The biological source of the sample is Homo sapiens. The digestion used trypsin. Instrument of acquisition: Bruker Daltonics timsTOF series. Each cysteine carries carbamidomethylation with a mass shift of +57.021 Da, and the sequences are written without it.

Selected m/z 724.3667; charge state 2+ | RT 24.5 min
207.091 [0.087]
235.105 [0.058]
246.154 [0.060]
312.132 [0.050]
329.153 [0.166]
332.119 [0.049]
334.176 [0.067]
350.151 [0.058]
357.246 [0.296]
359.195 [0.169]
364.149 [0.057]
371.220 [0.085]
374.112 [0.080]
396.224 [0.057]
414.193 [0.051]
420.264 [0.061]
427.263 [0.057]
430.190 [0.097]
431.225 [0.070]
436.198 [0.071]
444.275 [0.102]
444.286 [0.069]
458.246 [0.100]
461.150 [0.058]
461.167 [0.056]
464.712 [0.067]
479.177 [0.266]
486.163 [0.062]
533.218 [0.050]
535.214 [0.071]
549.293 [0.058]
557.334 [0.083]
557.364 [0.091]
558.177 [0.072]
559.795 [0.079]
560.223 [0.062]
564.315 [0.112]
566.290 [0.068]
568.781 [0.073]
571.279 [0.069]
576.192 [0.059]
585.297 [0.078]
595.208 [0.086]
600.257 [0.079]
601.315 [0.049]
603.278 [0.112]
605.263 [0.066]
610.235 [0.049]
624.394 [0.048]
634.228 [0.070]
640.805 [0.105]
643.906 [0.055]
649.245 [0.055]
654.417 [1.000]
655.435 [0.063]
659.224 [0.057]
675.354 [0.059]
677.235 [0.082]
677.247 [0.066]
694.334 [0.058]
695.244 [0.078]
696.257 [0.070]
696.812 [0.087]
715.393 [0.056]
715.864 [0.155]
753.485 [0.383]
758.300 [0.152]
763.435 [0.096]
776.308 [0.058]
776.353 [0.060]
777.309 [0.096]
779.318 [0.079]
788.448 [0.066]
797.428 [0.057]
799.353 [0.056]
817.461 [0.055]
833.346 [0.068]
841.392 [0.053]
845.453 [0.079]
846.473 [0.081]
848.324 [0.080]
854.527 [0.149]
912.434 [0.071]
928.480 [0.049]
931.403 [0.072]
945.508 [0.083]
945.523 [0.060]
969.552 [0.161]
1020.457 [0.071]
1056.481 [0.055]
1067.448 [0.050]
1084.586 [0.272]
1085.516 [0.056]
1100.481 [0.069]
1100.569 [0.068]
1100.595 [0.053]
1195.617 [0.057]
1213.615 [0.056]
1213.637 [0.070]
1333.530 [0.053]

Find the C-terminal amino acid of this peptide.
It is lysine (K).

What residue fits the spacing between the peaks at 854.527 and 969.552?
The spacing of 115.025 matches aspartate (D), whose residue mass is 115.027.

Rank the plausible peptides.
SFEDDTVPLSPLK [99%]

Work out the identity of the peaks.
357.246 [y3], 444.286 [y4], 557.364 [y5], 654.417 [y6], 753.485 [y7], 854.527 [y8], 969.552 [y9], 1084.586 [y10], 1213.637 [y11], 235.105 [b2], 364.149 [b3], 479.177 [b4], 695.244 [b6], 427.263 [y4-17], 1195.617 [y11-18], 461.167 [b4-18], 576.192 [b5-18], 677.247 [b6-18], 776.308 [b7-18], 715.864 [p-17^2], 461.150 [internal EDDT]

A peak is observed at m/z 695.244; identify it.
The peak at m/z 695.244 comes from b6, that is, the first 6 residues (SFEDDT), charge 1+.

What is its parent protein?
Gamma-adducin (ADD3, Q9UEY8), residues 414 to 426.

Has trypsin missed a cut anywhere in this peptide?
Missed sites: 0.